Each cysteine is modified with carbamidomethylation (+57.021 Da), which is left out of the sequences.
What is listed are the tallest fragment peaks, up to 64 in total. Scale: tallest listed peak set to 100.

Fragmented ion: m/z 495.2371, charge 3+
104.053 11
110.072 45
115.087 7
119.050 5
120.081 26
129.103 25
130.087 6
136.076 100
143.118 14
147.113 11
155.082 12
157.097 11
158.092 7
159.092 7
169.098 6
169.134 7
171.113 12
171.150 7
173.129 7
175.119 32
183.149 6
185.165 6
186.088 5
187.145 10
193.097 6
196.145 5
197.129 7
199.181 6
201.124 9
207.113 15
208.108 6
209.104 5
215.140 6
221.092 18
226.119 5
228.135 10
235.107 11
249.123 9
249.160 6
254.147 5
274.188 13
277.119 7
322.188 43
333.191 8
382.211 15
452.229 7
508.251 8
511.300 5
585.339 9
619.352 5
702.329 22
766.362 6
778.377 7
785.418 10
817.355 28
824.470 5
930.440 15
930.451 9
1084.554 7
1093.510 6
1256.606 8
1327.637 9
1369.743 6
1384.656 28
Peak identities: {"175.12": "y1", "322.19": "y2", "508.25": "y4", "702.33": "y6", "817.36": "y7", "930.44": "y8", "1093.51": "y9", "221.09": "b2", "158.09": "y1-NH3", "193.10": "a2", "129.10": "internal-GV-CO", "143.12": "internal-VA-CO", "157.10": "internal-GV", "171.11": "internal-VA", "207.11": "internal-AY-CO", "209.10": "internal-HA", "228.14": "internal-GVA", "235.11": "internal-AY", "110.07": "immonium H", "120.08": "immonium F", "136.08": "immonium Y"}
Ranked matches:
  YGVAYLDGHADFR | 0.99
Monoisotopic mass: 1482.6892 Da
Backbone bonds with an ion: 8 of 12
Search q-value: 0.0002
Protein's organism: Streptomyces rimosus
Residues whose order the peaks leave open: Y1-G2, V3-A4, G8-H9, A10-D11

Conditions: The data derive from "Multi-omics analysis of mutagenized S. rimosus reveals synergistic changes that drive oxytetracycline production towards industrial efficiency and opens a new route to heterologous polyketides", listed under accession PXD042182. Derived from Streptomyces rimosus subsp. rimosus. Protein digestion was performed with trypsin. Spectra from Q Exactive HF. Fragment m/z values are singly charged equivalents where a charge could be assigned, and as recorded otherwise.